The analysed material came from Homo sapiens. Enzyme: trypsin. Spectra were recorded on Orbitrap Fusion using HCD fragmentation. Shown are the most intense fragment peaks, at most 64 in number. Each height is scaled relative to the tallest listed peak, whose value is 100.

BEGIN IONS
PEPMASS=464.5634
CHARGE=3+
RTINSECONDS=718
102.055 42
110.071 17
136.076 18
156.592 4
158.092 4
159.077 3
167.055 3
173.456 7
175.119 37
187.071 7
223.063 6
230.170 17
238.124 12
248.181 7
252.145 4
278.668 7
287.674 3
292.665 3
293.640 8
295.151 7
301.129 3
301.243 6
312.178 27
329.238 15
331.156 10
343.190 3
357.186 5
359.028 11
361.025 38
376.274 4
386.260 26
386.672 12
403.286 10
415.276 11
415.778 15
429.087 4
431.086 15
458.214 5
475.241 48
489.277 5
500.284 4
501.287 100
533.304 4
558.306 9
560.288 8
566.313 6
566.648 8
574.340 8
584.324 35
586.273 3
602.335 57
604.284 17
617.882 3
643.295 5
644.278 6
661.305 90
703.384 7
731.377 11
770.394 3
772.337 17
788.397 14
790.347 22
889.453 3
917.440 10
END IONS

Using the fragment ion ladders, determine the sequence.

The uncharged mass of the precursor at m/z 464.5634 (3+) is 1390.668 Da.

y fragments, read from the C-terminus, starting with one water and one proton (19.018):
y1 175.119: +156.101 = R
y2 312.178: +137.059 = H
y3 475.241: +163.063 = Y
y4 604.284: +129.043 = E
y5 661.305: +57.021 = G
y6 790.347: +129.042 = E
Remaining mass between the last y ion and MH+: 601.33 = maybe W + W, after taking off the terminal +229.16

For the b series, read from the N-terminus and start from a proton (1.007):
b1 329.238: +328.231 = V with the terminal +229.16
b2 386.260: +57.022 = G
b3 501.287: +115.027 = D
b4 602.335: +101.048 = T
b5 731.377: +129.042 = E
b6 788.397: +57.020 = G
b7 917.440: +129.043 = E
Interval from the last b ion to the full peptide (MH+ less H2O): 456.23 = unidentified residues

Result: [+229.1629]-VGDTEGEYHR, 1390.668 Da (calculated).

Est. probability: 99%
Interpreted peaks: 102.055 E immonium; 110.071 H immonium; 136.076 Y immonium; 156.592 y2++; 158.092 y1-NH3; 159.077 internal EG-CO; 175.119 y1; 187.071 internal EG; 230.170 intact tag; 238.124 y3++; 293.640 y4-H2O++; 295.151 y2-NH3; 301.129 internal YH; 301.243 a1; 312.178 y2; 329.238 b1; 331.156 y5++; 386.260 b2; 386.672 y6-H2O++; 458.214 y3-NH3; 475.241 y3; 501.287 b3; 574.340 a4; 584.324 b4-H2O; 586.273 y4-H2O; 602.335 b4; 604.284 y4; 643.295 y5-H2O; 644.278 y5-NH3; 661.305 y5; 703.384 a5; 731.377 b5; 770.394 b6-H2O; 772.337 y6-H2O; 788.397 b6; 790.347 y6; 917.440 b7